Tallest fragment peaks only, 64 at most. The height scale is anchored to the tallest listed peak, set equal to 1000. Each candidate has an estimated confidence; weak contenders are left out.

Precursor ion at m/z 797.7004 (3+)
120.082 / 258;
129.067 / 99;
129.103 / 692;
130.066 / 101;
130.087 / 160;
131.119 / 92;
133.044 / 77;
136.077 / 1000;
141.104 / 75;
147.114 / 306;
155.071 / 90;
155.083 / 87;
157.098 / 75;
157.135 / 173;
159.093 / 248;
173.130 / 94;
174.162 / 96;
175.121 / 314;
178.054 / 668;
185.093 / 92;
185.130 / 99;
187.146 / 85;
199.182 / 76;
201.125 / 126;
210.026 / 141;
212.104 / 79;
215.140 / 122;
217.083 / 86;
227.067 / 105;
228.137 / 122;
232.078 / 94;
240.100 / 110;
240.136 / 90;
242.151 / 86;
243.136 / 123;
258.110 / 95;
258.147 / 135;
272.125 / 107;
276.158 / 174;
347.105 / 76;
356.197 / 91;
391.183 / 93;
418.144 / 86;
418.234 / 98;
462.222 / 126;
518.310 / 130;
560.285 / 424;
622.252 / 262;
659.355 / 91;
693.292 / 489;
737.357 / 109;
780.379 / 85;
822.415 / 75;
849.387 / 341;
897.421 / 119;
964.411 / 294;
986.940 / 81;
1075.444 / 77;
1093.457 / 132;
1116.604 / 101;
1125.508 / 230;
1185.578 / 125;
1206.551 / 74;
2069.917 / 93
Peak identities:
147.114 y1
276.158 y2
391.183 y3
462.222 y4
622.252 y5
693.292 y6
849.387 y8
964.411 y9
1093.457 y10
1206.551 y11
1075.444 y19++
1185.578 b10
129.103 y1-H2O
130.087 y1-NH3
258.147 y2-H2O
130.066 y2-NH3++
228.137 internal-GVA
272.125 internal-DGV
347.105 internal-C[+57.0215]AD
418.144 internal-AC[+57.0215]AD
133.044 Imm-C(cam)
Assignment: IKEDLEEQEALEDGVAC[+57.0215]ADEK
Estimated confidence: almost certain
Alternatives: -
Elemental formula: C98H159N25O42S
Precursor error: -0.1 ppm
Intensity explained: 38%
Taxon: Homo sapiens

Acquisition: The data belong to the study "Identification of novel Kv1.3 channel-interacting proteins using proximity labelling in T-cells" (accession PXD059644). The sample comes from Homo sapiens. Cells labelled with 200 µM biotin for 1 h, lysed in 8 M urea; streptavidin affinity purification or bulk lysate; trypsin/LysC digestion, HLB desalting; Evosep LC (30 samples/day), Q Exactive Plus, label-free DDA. Experimental condition: strain: Jurkat clone E6-1; material: cells; medium: RPMI-1640 with 10% FBS. The peptides come from proteins digested with trypsin. Note that fragments of known charge are reported as if singly charged.